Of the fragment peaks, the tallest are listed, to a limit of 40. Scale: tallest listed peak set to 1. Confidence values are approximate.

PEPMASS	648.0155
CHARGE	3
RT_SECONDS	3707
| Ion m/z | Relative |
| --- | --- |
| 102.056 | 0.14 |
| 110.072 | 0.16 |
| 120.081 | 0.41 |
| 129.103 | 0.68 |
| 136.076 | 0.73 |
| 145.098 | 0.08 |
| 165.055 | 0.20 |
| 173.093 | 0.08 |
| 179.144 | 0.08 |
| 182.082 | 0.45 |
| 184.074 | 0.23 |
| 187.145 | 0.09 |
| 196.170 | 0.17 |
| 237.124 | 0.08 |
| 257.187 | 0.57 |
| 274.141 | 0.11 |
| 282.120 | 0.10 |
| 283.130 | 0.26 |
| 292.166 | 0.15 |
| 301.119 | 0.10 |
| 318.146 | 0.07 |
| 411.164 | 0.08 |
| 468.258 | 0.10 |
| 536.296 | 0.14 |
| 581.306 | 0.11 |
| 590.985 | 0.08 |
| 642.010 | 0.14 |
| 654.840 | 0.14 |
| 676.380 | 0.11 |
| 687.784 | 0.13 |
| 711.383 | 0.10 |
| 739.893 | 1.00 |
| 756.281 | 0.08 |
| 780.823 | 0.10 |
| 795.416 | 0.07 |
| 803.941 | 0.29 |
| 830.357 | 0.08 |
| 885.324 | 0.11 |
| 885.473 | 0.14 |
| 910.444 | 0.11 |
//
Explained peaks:
| m/z | ion |
|---|---|
| 739.893 | y12²⁺ |
| 136.076 | immonium Y |
| 120.081 | immonium F |
| 803.941 | y13²⁺ |
| 292.166 | internal-YK |
| 102.056 | immonium E |
| 885.473 | y14²⁺ |
| 654.840 | y10²⁺ |
| 536.296 | y13³⁺ |
| 642.010 | precursor-H2O³⁺ |
| 581.306 | y9²⁺ |
| 711.383 | y11²⁺ |
| 468.258 | y7²⁺ |
| 173.093 | b2 |
| 145.098 | a2 |
| 318.146 | b3-H2O |
Suggested sequence: ATYKGLFPENFTRRLE, probability 90%
Mods: none
Formula: C89H136N24O25
Precursor mass error: +7.1 ppm
Explained intensity: 47%
Cleavages seen: 7 of 15
Observed mass: 1941.025 Da
Order taken from the database: A1-T2, P8-E9, N10-E16

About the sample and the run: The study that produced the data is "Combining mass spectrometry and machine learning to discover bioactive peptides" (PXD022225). The sample material stems from Mus musculus. The sample: material: brain; strain: C57BL/KS; genotype: Lepr db/+; health: lean control; time: age 15 weeks. Which protease was used? None; the peptides were measured undigested. Fragmentation mode: HCD.